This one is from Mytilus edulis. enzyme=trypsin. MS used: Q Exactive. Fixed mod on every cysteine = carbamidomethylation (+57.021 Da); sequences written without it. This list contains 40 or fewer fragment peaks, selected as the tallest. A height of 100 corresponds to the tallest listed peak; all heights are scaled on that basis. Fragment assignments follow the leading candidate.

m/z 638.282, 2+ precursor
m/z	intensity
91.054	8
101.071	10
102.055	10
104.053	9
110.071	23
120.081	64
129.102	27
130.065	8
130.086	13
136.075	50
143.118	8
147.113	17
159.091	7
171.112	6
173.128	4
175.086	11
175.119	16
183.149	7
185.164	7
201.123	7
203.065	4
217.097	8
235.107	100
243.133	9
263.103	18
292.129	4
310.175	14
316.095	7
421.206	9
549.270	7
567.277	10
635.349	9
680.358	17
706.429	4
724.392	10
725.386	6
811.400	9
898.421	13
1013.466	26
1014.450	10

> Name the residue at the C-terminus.
K, that is, lysine.

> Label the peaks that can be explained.
147.113 = y1, 310.175 = y2, 567.277 = y4, 680.358 = y5, 811.400 = y6, 1013.466 = y8, 263.103 = b2, 129.102 = y1-18, 130.086 = y1-17, 421.206 = y3-17, 549.270 = y4-18, 235.107 = a2, 203.065 = internal DS, 243.133 = internal LE, 292.129 = internal QY, 101.071 = immonium Q, 102.055 = immonium E, 104.053 = immonium M, 120.081 = immonium F, 136.075 = immonium Y

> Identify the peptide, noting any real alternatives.
1) DFDSMLEQYK: 0.99